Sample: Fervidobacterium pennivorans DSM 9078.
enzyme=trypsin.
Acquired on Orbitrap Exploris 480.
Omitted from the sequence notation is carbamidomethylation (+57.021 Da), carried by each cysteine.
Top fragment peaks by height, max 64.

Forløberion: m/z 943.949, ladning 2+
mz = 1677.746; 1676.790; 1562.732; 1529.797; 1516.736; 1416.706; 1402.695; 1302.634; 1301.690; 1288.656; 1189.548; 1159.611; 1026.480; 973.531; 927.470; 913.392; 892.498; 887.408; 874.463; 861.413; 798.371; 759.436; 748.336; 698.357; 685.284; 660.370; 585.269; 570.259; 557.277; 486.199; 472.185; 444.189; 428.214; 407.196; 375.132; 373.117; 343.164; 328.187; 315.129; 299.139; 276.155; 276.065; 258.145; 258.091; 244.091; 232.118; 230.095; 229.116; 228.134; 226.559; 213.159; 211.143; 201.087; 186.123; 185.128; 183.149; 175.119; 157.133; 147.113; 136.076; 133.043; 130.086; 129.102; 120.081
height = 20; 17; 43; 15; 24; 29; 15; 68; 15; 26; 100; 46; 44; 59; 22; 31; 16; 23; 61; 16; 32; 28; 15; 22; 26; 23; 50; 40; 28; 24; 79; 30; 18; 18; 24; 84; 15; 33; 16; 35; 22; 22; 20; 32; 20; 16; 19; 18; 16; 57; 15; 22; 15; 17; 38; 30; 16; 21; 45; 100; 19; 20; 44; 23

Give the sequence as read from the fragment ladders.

The precursor at m/z 943.949, charge 2+, has a neutral mass of 1885.883 Da.

y ions read from the C-terminal end; the starting point is water plus a proton (19.018):
y1 147.113: +128.095 = K
y2 276.155: +129.042 = E
y3 407.196: +131.041 = M
y4 570.259: +163.063 = Y
y5 685.284: +115.025 = D
y6 798.371: +113.087 = L/I
y7 913.392: +115.021 = D
y8 1026.480: +113.088 = L/I
y9 1189.548: +163.068 = Y
y10 1302.634: +113.086 = L/I
y12 1516.736: +214.102 = a gap (could be D + V, in either order)
Intact peptide (MH+) less the final y ion: 370.15 = an unassigned stretch

b series from the N-terminal end, starting value H+ (1.007):
b2 211.143: +210.136 = a gap (could be L/I + P, in either order)
b4 486.199: +275.056 = a gap (could be C(+57.02) + D, in either order)
b5 585.269: +99.070 = V
b6 698.357: +113.088 = L/I
b7 861.413: +163.056 = Y

The complement of y 1516.736 lies 160.02 from b 211.143: C(+57.02)
The complement of y 1516.736 lies 115.04 from b 486.199: D

These singly charged ions give only part of the sequence: [gap 210.136]CDVLYLDLDYMEK. Each L may be isoleucine.

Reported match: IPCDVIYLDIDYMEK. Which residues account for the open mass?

IP accounts for the 210.136 gap (calc. 210.137).
The peptide's calculated mass is 1885.884 Da.

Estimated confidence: 0.99
Peak assignments:
147.113	y1+
276.155	y2+
407.196	y3+
570.259	y4+
685.284	y5+
798.371	y6+
913.392	y7+
1026.480	y8+
1189.548	y9+
1302.634	y10+
1516.736	y12+
887.408	y14++
211.143	b2+
486.199	b4+
585.269	b5+
698.357	b6+
861.413	b7+
129.102	y1-H2O+
130.086	y1-NH3+
258.145	y2-H2O+
183.149	a2+
557.277	a5+
328.187	internal DVI
373.117	internal PCD
375.132	internal CDV
472.185	internal PCDV
748.336	internal PCDVIY
133.043	Imm-C(cam)
136.076	Imm-Y
Likely also present: YYGGCEWVDVAETLAR, 2+, precursor 944.93. Ions: y1+ 175.119, y6+ 660.370, y7+ 759.436, y8+ 874.463, y9+ 973.531, y10+ 1159.611, y11+ 1288.656, y14+ 1562.732